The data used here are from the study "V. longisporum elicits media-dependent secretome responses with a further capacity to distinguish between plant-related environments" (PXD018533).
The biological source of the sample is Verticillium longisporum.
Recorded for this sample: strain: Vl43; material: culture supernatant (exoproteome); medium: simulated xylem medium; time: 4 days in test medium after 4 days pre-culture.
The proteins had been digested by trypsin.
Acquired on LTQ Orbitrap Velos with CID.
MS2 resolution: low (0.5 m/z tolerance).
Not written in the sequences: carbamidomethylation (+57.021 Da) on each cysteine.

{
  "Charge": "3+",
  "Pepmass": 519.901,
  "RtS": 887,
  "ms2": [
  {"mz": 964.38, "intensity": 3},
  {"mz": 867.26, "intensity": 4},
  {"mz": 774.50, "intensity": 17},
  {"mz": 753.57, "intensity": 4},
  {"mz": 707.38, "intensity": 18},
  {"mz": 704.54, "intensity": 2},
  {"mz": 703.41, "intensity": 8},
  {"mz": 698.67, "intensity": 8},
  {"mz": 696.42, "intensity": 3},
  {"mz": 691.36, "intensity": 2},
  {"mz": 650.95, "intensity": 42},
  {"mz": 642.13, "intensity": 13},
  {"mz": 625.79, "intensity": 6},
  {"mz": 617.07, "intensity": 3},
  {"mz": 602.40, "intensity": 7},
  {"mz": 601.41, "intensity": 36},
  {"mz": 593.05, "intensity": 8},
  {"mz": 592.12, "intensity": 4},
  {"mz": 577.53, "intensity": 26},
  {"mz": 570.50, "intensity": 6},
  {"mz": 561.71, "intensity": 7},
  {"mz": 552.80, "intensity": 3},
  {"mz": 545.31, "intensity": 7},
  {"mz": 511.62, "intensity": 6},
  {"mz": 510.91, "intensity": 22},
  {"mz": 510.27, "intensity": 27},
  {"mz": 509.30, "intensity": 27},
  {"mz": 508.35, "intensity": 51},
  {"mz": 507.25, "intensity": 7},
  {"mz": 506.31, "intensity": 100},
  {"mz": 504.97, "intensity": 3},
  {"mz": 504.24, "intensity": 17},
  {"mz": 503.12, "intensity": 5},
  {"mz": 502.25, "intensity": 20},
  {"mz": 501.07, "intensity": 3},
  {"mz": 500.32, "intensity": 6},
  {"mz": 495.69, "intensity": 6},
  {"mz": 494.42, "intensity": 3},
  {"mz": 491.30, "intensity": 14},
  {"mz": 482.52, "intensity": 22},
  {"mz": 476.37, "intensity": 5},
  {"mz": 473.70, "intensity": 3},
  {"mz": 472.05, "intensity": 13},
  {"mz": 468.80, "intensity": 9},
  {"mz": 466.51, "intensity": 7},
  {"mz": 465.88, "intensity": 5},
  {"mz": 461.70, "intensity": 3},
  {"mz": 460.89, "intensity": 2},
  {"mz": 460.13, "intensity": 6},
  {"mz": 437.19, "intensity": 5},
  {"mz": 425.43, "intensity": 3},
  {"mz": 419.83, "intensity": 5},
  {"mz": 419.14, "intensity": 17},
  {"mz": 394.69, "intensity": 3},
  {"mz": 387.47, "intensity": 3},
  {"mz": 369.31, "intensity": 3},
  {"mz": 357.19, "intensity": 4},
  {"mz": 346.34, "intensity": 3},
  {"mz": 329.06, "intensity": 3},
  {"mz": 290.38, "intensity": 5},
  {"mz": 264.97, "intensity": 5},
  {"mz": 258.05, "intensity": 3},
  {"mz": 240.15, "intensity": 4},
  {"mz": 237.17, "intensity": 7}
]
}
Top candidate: GSLVGHSDNNASEDR (99%)
Explained intensity: 49%
Bonds covered: 9 of 14
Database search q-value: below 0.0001
Neutral mass: 1556.681 Da
Stretches of unproven order: G1-S2, G5-H6, S7-D8, E13-R15
Fragment annotation: b3-H2O+ at 240.15; b4+ at 357.19; y3+ at 419.14; y13+++ at 472.05; b10-H2O++ at 482.52; b10++ at 491.30; y9++ at 504.24; y4+ at 506.31; y4+ isotope at 507.25; b12++ at 570.50; y5+ at 577.53; y11++ at 601.41; y12-H2O++ at 642.13; y12++ at 650.95; y6+ at 691.36; y13++ at 707.38; b8+ at 753.57